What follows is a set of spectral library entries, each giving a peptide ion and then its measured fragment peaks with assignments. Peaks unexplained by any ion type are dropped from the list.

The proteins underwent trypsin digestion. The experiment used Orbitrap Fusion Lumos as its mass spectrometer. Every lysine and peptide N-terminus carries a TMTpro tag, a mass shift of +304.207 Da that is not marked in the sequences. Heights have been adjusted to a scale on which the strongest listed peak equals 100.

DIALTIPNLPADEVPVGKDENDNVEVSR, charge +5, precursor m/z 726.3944
    mz 169.133 h 7 annotation int. VP-CO
    mz 197.128 h 7 annotation int. VP
    mz 212.102 h 37 annotation int. PN
    mz 245.076 h 3 annotation int. DE
    mz 262.150 h 3 annotation y2
    mz 284.124 h 12 annotation int. PAD
    mz 325.186 h 19 annotation int. IPN
    mz 344.144 h 3 annotation int. DEV
    mz 361.220 h 3 annotation y3
    mz 413.165 h 21 annotation int. PADE
    mz 420.241 h 8 annotation b1
    mz 490.261 h 7 annotation y4
    mz 505.330 h 2 annotation a2
    mz 512.234 h 9 annotation int. PADEV
    mz 533.325 h 18 annotation b2
    mz 576.362 h 2 annotation a3
    mz 589.329 h 2 annotation y5
    mz 604.361 h 50 annotation b3
    mz 608.300 h 7 annotation int. PNLPAD
    mz 621.323 h 23 annotation y14+++
    mz 621.657 h 33 annotation y14+++ 13C
    mz 703.370 h 12 annotation y6
    mz 717.445 h 24 annotation b4
    mz 800.482 h 46 annotation b5-H2O
    mz 818.492 h 32 annotation b5
    mz 833.419 h 23 annotation y12++
    mz 882.953 h 6 annotation y13++
    mz 883.454 h 9 annotation y13++ 13C
    mz 913.565 h 15 annotation b6-H2O
    mz 922.972 h 8 annotation y14-NH3++
    mz 931.478 h 74 annotation y14++
    mz 931.581 h 15 annotation b6
    mz 931.981 h 100 annotation y14++ 13C
    mz 1037.032 h 2 annotation y16-NH3++
    mz 1043.478 h 2 annotation y9-H2O
    mz 1045.539 h 3 annotation y16++
    mz 1046.036 h 7 annotation y16++ 13C
    mz 1061.475 h 6 annotation y9
    mz 1103.037 h 2 annotation y17++
    mz 1176.514 h 4 annotation y10
    mz 1187.097 h 15 annotation y19++
    mz 1187.594 h 27 annotation y19++ 13C
    mz 1255.762 h 3 annotation b9
    mz 1256.761 h 3 annotation b9 13C
    mz 1665.842 h 2 annotation y12
    mz 1861.950 h 2 annotation y14
    mz 1862.950 h 4 annotation y14 13C
Confidence: 99%

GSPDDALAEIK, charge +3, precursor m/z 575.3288
    mz 305.214 h 15 annotation tag ion
    mz 328.114 h 15 annotation int. PDD
    mz 362.236 h 53 annotation b1
    mz 449.268 h 31 annotation b2
    mz 451.320 h 100 annotation y1
    mz 564.404 h 38 annotation y2
    mz 661.345 h 12 annotation b4
    mz 693.445 h 18 annotation y3
    mz 764.484 h 13 annotation y4
    mz 776.375 h 51 annotation b5
    mz 847.411 h 75 annotation b6
    mz 960.497 h 6 annotation b7
    mz 1031.525 h 2 annotation b8
Confidence: 99%

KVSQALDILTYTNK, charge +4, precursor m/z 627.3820
    mz 136.075 h 11 annotation immonium Y
    mz 201.123 h 1 annotation int. LD-CO
    mz 229.118 h 1 annotation int. LD
    mz 237.123 h 5 annotation int. TY-CO
    mz 265.118 h 2 annotation int. TY
    mz 300.155 h 1 annotation int. ALD
    mz 305.214 h 4 annotation tag ion
    mz 369.263 h 2 annotation b1++
    mz 406.235 h 1 annotation y4-H2O++
    mz 418.796 h 5 annotation b2++
    mz 451.320 h 11 annotation y1
    mz 453.305 h 1 annotation b3-H2O++
    mz 462.312 h 3 annotation b3++
    mz 526.341 h 14 annotation b4++
    mz 548.333 h 2 annotation y2-NH3
    mz 561.860 h 22 annotation b5++
    mz 565.363 h 19 annotation y2
    mz 618.402 h 10 annotation b6++
    mz 649.385 h 2 annotation y3-NH3
    mz 666.410 h 17 annotation y3
    mz 675.915 h 100 annotation b7++
    mz 732.457 h 25 annotation b8++
    mz 788.999 h 4 annotation b9++
    mz 811.464 h 1 annotation y4-H2O
    mz 812.447 h 1 annotation y4-NH3
    mz 829.473 h 6 annotation y4
    mz 830.522 h 8 annotation b10-H2O++
    mz 839.523 h 1 annotation b10++
    mz 912.510 h 1 annotation y5-H2O
    mz 913.501 h 1 annotation y5-NH3
    mz 930.521 h 5 annotation y5
Confidence: 99%

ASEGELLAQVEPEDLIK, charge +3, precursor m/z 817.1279
    mz 187.072 h 4 annotation int. EG
    mz 200.103 h 9 annotation int. AQ
    mz 200.139 h 4 annotation int. QV-CO
    mz 227.103 h 6 annotation int. EP
    mz 228.134 h 4 annotation int. QV
    mz 299.171 h 3 annotation int. AQV
    mz 305.215 h 6 annotation tag ion
    mz 313.188 h 3 annotation int. LAQ
    mz 339.165 h 4 annotation int. QVE-H2O
    mz 342.129 h 24 annotation int. PED
    mz 357.176 h 5 annotation int. QVE
    mz 376.252 h 7 annotation b1
    mz 451.320 h 76 annotation y1
    mz 455.212 h 16 annotation int. VEPE
    mz 463.282 h 3 annotation b2
    mz 509.810 h 17 annotation y6++
    mz 564.404 h 45 annotation y2
    mz 568.296 h 4 annotation int. PEDLI
    mz 592.325 h 12 annotation b3
    mz 649.348 h 8 annotation b4
    mz 677.487 h 20 annotation y3
    mz 750.398 h 3 annotation a5
    mz 760.380 h 3 annotation b5-H2O
    mz 778.391 h 95 annotation b5
    mz 792.514 h 19 annotation y4
    mz 863.485 h 5 annotation a6
    mz 873.466 h 4 annotation b6-H2O
    mz 891.474 h 100 annotation b6
    mz 921.563 h 7 annotation y5
    mz 976.560 h 3 annotation a7
    mz 1000.601 h 5 annotation y6-H2O
    mz 1004.558 h 35 annotation b7
    mz 1018.610 h 72 annotation y6
    mz 1075.595 h 31 annotation b8
    mz 1129.643 h 7 annotation y7-H2O
    mz 1147.657 h 14 annotation y7
    mz 1203.652 h 14 annotation b9
    mz 1246.719 h 5 annotation y8
    mz 1302.720 h 6 annotation b10
    mz 1431.764 h 9 annotation b11
Confidence: 99%